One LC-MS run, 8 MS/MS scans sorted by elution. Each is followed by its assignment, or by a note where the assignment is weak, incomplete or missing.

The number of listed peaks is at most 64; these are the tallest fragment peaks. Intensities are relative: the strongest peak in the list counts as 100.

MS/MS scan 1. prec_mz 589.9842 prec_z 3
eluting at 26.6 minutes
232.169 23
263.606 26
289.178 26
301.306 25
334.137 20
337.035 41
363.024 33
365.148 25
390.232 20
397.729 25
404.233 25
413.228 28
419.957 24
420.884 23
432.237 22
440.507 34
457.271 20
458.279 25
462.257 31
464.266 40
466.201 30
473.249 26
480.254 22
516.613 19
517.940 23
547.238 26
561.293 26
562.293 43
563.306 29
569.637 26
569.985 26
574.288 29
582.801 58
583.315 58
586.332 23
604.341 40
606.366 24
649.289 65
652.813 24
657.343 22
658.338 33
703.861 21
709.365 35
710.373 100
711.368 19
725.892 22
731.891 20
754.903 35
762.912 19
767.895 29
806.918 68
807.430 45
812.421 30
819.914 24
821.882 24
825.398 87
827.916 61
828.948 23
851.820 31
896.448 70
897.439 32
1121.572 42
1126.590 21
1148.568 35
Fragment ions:
462.257 → y4
563.306 → y5 +T
710.373 → y6 +F
825.398 → y7 +D
896.448 → y8 +A
582.801 → y10++ +PK(carb)
827.916 → y14++
457.271 → b4
604.341 → b5 +F
711.368 → b12++
574.288 → y10-NH3++
586.332 → b5-H2O
404.233 → QKF internal
Leading candidate: LSQKFPK(carb)ADFTDVTK
How sure: highly likely
Mods: carbamylation on K7 | Formula: C80H126N20O25 | Mass error: +5.9 ppm | Matched intensity: 28% | Cleavages seen: 9 of 14

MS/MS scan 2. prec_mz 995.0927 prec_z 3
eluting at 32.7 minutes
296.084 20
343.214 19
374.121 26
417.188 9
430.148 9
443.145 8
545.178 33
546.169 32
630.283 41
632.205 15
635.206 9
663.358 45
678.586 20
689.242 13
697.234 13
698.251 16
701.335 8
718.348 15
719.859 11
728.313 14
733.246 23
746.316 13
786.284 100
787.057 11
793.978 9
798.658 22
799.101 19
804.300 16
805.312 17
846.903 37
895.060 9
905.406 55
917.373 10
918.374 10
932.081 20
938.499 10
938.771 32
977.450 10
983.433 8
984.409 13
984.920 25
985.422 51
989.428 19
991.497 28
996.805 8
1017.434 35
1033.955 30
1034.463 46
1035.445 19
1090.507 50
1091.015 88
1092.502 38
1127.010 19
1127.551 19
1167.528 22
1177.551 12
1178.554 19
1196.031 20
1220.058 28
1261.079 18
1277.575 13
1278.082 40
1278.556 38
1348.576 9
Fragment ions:
343.214 → y3 +APR
630.283 → y6 +GDD
701.335 → y7 +A
905.406 → y9 +GF
846.903 → y17++
984.409 → y19++ +C(cam)D
1033.955 → y20++ +V
1090.507 → y21++ +L
632.205 → b5
733.246 → b6 +T
917.373 → b8 +AL
1167.528 → y23-H2O++
786.284 → b7-H2O
989.428 → p-NH3+++
918.374 → b8 isotope
1034.463 → y20++ isotope
1091.015 → y21++ isotope
Leading candidate: C(pyrocam)EEETTALVC(cam)DNGSGLC(cam)KAGFAGDDAPR
How sure: less likely

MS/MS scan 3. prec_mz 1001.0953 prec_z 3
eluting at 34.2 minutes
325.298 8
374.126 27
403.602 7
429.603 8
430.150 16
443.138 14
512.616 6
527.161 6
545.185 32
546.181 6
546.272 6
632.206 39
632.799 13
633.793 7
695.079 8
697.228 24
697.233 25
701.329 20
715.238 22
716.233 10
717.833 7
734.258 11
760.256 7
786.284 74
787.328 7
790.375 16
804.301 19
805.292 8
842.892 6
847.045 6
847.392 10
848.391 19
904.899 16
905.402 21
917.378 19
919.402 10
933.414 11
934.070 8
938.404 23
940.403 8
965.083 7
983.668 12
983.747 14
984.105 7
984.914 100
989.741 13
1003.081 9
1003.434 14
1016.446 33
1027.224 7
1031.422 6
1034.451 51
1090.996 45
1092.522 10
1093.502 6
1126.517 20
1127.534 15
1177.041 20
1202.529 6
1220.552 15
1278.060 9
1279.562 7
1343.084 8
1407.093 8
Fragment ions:
701.329 → y7
848.391 → y8 +F
905.402 → y9 +G
632.799 → y12++ +C(cam)KA
717.833 → y14++ +GL
847.392 → y17++ +N(deam)GS
904.899 → y18++ +D
984.914 → y19++ +C(cam)
1034.451 → y20++ +V
1090.996 → y21++ +L
1126.517 → y22++ +A
1177.041 → y23++ +T
Leading candidate: C(cam)EEETTALVC(cam)DN(deam)GSGLC(cam)KAGFAGDDAPR
How sure: more likely than not

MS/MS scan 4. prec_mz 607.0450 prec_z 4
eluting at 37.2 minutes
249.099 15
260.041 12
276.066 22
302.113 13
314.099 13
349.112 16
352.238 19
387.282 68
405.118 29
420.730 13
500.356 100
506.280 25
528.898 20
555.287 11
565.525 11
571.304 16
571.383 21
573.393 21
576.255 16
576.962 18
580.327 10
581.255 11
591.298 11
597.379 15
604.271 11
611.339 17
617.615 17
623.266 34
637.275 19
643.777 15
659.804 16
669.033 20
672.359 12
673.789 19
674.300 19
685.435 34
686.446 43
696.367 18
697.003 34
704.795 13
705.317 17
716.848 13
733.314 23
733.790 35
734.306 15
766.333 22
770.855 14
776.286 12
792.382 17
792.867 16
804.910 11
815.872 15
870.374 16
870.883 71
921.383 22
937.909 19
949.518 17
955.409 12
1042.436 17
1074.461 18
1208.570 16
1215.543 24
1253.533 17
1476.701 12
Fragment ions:
500.356 → y4
685.435 → y6 +NA
276.066 → b2 +N(deam)C(cam)
623.266 → b10++
704.795 → b11++ +Y
733.314 → b12++ +G
870.883 → b14++ +FQ
776.286 → b6-H2O
1042.436 → b8-NH3
Leading candidate: N(deam)C(cam)ELFEKHGEYGFQNALIVR
How sure: more likely than not

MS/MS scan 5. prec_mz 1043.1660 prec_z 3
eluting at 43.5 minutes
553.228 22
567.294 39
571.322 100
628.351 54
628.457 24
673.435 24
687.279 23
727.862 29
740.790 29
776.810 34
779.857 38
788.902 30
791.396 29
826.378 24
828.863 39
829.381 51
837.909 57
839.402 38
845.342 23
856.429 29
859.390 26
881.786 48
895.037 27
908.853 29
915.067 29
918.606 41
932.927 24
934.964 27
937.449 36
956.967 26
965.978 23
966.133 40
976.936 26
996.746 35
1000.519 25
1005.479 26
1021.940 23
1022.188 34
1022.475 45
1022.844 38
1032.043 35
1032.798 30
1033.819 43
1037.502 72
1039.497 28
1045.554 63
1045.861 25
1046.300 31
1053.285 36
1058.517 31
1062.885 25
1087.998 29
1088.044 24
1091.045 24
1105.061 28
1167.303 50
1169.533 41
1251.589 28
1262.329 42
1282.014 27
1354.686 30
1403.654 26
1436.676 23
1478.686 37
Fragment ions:
628.351 → y6
791.396 → y7 +Y
1039.497 → y9 +TM(ox)
727.862 → y14++
937.449 → b16++
965.978 → b17++ +G
1022.475 → y9-NH3
1436.676 → y14-H2O
1169.533 → y22-NH3++
956.967 → b17-H2O++
1037.502 → p-NH3+++
Leading candidate: C(cam)DIDIRKDLYANN(-nh3)VLSGGTTM(ox)YPGIADR
How sure: less likely
Other possibilities: C(cam)DIDIRKDLYAN(-nh3)NVLSGGTTM(ox)YPGIADR, less likely

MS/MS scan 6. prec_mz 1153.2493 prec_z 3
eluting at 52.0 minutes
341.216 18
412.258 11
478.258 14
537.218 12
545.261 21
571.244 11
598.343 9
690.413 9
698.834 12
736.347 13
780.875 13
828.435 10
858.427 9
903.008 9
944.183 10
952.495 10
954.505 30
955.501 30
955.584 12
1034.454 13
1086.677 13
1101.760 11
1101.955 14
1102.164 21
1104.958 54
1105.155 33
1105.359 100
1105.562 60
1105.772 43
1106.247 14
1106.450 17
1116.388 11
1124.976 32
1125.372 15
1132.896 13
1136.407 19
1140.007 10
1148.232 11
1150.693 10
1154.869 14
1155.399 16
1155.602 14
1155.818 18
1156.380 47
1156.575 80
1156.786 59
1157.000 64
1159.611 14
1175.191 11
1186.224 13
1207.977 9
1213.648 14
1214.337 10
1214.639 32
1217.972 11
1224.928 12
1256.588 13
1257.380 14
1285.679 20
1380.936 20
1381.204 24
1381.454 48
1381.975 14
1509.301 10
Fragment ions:
858.427 → y8
955.501 → y9 +P
Leading candidate: AATAPLLEAVDNLSAFASNPEFSSVPAQISPEGR(cit)
How sure: about even
Other possibilities: AATAPLLEAVDNLSAFASNPEFSSVPAQISPEGR at M+1, less likely

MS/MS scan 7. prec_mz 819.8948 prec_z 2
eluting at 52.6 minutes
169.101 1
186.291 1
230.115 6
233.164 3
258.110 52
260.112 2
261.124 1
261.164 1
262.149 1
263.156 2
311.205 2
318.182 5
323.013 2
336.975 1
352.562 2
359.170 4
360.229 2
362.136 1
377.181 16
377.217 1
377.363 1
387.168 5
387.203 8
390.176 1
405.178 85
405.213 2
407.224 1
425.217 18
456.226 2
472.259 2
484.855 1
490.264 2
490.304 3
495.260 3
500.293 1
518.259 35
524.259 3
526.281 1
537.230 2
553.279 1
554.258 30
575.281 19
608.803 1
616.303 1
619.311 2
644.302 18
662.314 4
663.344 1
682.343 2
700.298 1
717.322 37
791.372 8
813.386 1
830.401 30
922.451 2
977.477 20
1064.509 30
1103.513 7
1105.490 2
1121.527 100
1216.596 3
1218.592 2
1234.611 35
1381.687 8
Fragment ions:
262.149 → y2 +SR
425.217 → y3 +Y
554.258 → y4 +E
717.322 → y5 +Y
830.401 → y6 +L
977.477 → y7 +F
1064.509 → y8 +S
1121.527 → y9 +G
1234.611 → y10 +L
1381.687 → y11 +F
258.110 → b2 +(carb)-DV
405.178 → b3 +F
518.259 → b4 +L
575.281 → b5 +G
662.314 → b6 +S
922.451 → b8 +FL
537.230 → y4-NH3
700.298 → y5-NH3
813.386 → y6-NH3
1103.513 → y9-H2O
1216.596 → y10-H2O
608.803 → y10-H2O++
682.343 → y11-H2O++
387.168 → b3-H2O
644.302 → b6-H2O
791.372 → b7-H2O
230.115 → a2
377.181 → a3
490.264 → a4
318.182 → FLG internal
360.229 → VFL internal
405.213 → FLGS internal
Leading candidate: (carb)-DVFLGSFLYEYSR
How sure: highly likely
Mods: carbamylation on the N-terminus | Formula: C77H107N17O23 | Mass error: +1.5 ppm | Matched intensity: 90% | Cleavages seen: 10 of 12

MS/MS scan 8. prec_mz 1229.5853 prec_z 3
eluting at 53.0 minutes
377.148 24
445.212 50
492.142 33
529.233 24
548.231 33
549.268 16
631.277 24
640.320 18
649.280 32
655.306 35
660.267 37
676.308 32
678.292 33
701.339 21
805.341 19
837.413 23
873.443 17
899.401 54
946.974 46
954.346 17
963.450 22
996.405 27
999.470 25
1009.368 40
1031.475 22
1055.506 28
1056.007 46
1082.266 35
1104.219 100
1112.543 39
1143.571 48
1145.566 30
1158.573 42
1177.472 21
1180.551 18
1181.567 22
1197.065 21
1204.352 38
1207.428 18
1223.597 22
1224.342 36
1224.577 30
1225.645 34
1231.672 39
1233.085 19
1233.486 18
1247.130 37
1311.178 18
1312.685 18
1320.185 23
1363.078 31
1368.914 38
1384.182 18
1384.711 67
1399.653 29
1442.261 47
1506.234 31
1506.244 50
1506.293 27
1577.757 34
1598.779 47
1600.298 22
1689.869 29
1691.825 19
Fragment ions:
1031.475 → y8
701.339 → y11++ +LQQ(deam)
999.470 → y16++
1056.007 → y17++ +I
1112.543 → y18++ +L
1247.130 → y21++ +GLV
1311.178 → y22++ +Q
1384.711 → y23++ +F
1506.234 → y25++ +EN
1104.219 → y28+++ +LGE
377.148 → b3 +FND
676.308 → b6 +LGE
805.341 → b7 +E
1689.869 → b15
529.233 → b5-H2O
1177.472 → b10-NH3
1223.597 → p-H2O+++
Leading candidate: FNDLGEENFQGLVLIAFSQYLQQ(deam)C(cam)PFDEHVK
How sure: about even
Other possibilities: FNDLGEENFQGLVLIAFSQYLQ(deam)QC(cam)PFDEHVK, less likely; FNDLGEENFQGLVLIAFSQ(deam)YLQQC(cam)PFDEHVK, less likely

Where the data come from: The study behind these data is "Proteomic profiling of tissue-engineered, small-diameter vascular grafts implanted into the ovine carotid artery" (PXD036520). Organism: Ovis aries. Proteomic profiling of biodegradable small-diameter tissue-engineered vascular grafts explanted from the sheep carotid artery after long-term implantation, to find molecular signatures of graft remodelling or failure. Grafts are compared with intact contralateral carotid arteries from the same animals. Digestion protease: trypsin. Run on timsTOF Pro.